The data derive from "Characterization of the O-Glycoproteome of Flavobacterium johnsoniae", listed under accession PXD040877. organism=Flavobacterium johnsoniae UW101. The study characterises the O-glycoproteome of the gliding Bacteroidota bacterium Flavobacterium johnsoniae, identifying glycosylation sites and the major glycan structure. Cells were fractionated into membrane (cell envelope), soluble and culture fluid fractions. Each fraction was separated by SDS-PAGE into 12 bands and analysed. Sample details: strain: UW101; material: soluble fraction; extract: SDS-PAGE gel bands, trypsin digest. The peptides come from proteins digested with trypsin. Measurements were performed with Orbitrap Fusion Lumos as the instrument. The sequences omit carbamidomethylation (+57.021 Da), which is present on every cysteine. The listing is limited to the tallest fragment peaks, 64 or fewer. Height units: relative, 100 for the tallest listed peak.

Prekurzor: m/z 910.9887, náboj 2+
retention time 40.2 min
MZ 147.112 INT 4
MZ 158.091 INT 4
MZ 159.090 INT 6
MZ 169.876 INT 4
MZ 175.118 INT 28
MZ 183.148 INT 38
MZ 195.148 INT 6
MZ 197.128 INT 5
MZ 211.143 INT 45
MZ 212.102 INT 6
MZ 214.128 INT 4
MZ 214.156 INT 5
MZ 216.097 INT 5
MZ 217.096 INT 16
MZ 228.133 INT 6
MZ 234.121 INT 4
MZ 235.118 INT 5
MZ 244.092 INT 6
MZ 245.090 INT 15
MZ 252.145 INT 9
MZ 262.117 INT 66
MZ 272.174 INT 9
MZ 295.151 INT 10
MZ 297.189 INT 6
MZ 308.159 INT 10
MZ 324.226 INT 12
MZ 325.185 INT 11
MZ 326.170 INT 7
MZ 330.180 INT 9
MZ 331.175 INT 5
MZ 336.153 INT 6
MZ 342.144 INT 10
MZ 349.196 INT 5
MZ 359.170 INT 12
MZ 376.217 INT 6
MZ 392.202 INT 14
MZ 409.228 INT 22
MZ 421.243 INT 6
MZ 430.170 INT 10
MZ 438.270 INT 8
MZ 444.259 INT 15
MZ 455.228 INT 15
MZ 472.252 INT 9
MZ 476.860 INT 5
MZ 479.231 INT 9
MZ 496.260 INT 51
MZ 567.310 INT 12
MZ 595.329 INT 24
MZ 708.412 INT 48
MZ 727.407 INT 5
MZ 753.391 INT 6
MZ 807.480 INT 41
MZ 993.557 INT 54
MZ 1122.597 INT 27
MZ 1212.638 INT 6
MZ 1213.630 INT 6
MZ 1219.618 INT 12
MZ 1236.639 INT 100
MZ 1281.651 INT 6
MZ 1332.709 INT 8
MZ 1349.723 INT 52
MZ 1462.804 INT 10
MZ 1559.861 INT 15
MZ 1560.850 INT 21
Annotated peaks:
175.118  y1+ +R
409.228  y3+ +PH
496.260  y4+ +S
595.329  y5+ +V
708.412  y6+ +L
807.480  y7+ +V
993.557  y8+ +W
1122.597  y9+ +E
1236.639  y10+ +N
1349.723  y11+ +I
1462.804  y12+ +L
1559.861  y13+ +P
262.117  b2+ +FN
359.170  b3+ +P
472.252  b4+ +L
158.091  y1-NH3+
295.151  y2-NH3+
392.202  y3-NH3+
479.231  y4-NH3+
1219.618  y10-NH3+
1332.709  y11-NH3+
245.090  b2-NH3+
342.144  b3-NH3+
455.228  b4-NH3+
234.121  a2+
331.175  a3+
444.259  a4+
183.148  internal PL-CO
211.143  internal PL
212.102  internal NP
216.097  internal NE-CO
228.133  internal IN
235.118  internal PH
244.092  internal NE
324.226  internal PLI
325.185  internal NPL
430.170  internal NEW
438.270  internal NPLI
567.310  internal PLINE
753.391  internal PLINEW
159.090  imm(W)
Putative peptide: FNPLINEWVLVSPHR (prob. 0.99)
PTMs: none
Theoretical neutral mass: 1819.9733 Da
Error: -5.8 ppm
Intensity explained: 84%
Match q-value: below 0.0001
From protein: Galactose-1-phosphate uridylyltransferase (Fjoh_1113, A5FKW9)
Position in protein: 14-28
Species: Flavobacterium johnsoniae
Observed mass: 1819.963 Da
Order not shown by the fragments: F1-N2, P13-H14